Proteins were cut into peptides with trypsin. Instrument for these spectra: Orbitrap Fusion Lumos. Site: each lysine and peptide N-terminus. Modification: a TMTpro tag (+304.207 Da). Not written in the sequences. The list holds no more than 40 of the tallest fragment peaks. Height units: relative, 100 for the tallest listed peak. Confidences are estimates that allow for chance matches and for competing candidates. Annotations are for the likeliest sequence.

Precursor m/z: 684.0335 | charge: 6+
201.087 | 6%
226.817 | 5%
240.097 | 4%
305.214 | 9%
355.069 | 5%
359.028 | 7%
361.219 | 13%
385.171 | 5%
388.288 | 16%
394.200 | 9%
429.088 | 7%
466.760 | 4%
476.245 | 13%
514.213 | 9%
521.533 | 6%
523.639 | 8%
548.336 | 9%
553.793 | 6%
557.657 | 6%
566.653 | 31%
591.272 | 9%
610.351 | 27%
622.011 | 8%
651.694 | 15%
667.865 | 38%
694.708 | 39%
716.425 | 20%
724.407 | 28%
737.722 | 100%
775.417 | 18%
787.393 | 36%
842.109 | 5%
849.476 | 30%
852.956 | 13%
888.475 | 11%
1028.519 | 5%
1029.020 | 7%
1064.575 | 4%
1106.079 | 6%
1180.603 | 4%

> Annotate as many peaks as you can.
361.219,y3 +VSR
476.245,y4 +D
591.272,y5 +D
787.393,y7 +PV
394.200,y7++
610.351,y8++ +K
667.865,y9++ +D
724.407,y10++ +L
852.956,y12++ +EQ
888.475,y13++ +A
716.425,b7++
523.639,b8+++ +H
849.476,b9++ +E
566.653,b9+++
651.694,b12+++ +PSA
694.708,b13+++ +E
1106.079,b14++ +E
737.722,b14+++
775.417,b15+++ +I
842.109,b17+++ +AE
201.087,int. AE
385.171,int. EPSA
514.213,int. PSAEE
548.336,int. DK
305.214,intact tag

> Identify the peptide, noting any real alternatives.
ELSHKLDHEPSAEEIAEQLDKPVDDVSR
Estimated confidence: 99%

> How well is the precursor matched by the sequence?
The deviation from the calculated m/z of 684.0355 is -2.9 ppm.

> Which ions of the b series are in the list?
b7, b8, b9, b12, b13, b14, b15 and b17.

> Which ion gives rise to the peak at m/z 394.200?
For m/z 394.200, the assignment is y7++: the last 7 residues (PVDDVSR), charge 2+.